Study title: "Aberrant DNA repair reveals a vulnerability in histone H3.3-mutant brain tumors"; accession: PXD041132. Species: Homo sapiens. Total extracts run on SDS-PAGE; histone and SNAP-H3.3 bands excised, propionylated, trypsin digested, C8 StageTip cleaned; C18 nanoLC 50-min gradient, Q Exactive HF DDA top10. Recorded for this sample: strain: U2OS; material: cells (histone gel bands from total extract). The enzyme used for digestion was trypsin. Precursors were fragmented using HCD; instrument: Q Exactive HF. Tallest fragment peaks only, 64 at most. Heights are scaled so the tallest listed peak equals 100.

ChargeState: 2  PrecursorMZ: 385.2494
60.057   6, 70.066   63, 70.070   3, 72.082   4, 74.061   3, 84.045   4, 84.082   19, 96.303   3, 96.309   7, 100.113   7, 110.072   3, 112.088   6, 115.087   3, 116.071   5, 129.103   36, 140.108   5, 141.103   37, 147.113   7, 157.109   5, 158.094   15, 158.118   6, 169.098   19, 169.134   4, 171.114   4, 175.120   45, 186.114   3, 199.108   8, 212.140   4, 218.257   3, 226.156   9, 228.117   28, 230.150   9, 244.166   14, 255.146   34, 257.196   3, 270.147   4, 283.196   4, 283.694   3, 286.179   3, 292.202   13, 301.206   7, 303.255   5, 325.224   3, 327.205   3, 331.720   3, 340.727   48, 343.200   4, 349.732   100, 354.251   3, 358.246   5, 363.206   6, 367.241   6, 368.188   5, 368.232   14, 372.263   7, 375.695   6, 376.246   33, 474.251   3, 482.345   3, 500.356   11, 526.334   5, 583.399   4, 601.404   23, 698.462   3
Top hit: APTKKPK, very high
Chemical formula: C35H64N10O9 | Calculated mass: 768.4858 Da | Taxon: Homo sapiens | Measured neutral mass: 768.484 Da | Residues whose order the peaks leave open: none
Peak annotations:
70.066	Imm-P
74.061	Imm-T
84.082	Imm-K-NH3
129.103	y(1)-H2O
141.103	a(2)
147.113	y(1)
169.098	b(2)
171.114	internal-PT-CO
199.108	internal-PT
212.140	internal-TK-H2O
226.156	y(2)-H2O
230.150	internal-TK
244.166	y(2)
257.196	internal-KK
270.147	b(3)
292.202	y(5)-H2O 2+
301.206	y(5) 2+
327.205	internal-PTK
340.727	y(6)-H2O 2+
349.732	y(6) 2+
354.251	y(3)-H2O
358.246	internal-TKK
372.263	y(3)
376.246	precursor-H2O 2+
482.345	y(4)-H2O
500.356	y(4)
526.334	b(5)
583.399	y(5)-H2O
601.404	y(5)
698.462	y(6)